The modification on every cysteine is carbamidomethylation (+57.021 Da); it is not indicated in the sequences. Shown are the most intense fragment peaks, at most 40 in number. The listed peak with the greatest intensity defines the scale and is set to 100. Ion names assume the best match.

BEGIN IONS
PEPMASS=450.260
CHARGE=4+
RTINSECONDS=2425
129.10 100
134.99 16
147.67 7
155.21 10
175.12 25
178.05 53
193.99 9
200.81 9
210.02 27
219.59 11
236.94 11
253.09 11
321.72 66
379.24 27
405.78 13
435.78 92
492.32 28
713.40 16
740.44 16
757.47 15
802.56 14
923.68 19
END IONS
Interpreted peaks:
175.12,y1
321.72,y5^2+
757.47,y6
379.24,y6^2+
435.78,y7^2+
492.32,y8^2+
740.44,y6-NH3
713.40,y12-NH3^2+
Candidates, best first:
- AKGVDENTIIDVLVRR: 90%
PTMs: none
Formula: C77H136N24O25
Share of listed intensity explained: 48%
Bond coverage: 5 of 15
Protein match: Annexin (ANXA1, B5XCU8)
Protein's organism: Salmo salar
Precursor neutral mass: 1797.011 Da
Order not shown by the fragments: A1-T8, V12-R15

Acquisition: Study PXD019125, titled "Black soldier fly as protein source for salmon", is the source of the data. The sample was prepared from Salmo salar. Skin mucus soluble protein (20 µg in PBS, pH 8 with ammonium bicarbonate) digested with trypsin overnight; nanoLC (Ultimate 3000) coupled to Q Exactive LC-MS/MS; MaxQuant label-free (MaxLFQ) quantification against salmon proteome. Sample details: material: skin mucus; time: 7 weeks of feeding. Digestion enzyme: trypsin. Acquisition: HCD on Q Exactive.